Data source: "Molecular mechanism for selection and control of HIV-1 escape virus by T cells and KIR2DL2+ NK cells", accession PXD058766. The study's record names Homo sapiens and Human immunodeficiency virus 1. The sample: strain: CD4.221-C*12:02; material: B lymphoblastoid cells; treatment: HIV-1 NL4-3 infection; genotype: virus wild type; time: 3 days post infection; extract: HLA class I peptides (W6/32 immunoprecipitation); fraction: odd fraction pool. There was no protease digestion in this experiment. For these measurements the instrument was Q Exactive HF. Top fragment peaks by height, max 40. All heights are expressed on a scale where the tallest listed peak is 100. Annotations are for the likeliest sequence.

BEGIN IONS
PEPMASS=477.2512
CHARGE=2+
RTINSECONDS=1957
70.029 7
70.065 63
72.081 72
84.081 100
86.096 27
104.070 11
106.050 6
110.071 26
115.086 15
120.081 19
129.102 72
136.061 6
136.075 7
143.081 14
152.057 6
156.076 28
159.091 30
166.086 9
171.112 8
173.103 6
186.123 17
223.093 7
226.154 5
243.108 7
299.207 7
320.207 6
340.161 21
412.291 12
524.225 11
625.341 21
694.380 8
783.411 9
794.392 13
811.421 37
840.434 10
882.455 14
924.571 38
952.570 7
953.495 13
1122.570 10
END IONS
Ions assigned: 72.08 -> imm(V), 84.08 -> imm(K-NH3), 110.07 -> imm(H), 115.09 -> a_2, 143.08 -> b_2, 159.09 -> imm(W), 625.34 -> y_7, 794.39 -> y_8-NH3, 811.42 -> y_8, 882.46 -> y_9, 953.50 -> prec
What it could be:
1. AAWGKVGGHA: very likely, 90%
Modifications: none | Molecular formula: C43H64N14O11 | Theoretical neutral mass: 952.4879 Da | Bonds covered: 3 of 9 | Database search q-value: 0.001 | Species: Bos taurus | Neutral mass: 952.488 Da | Order taken from the database: G4-A10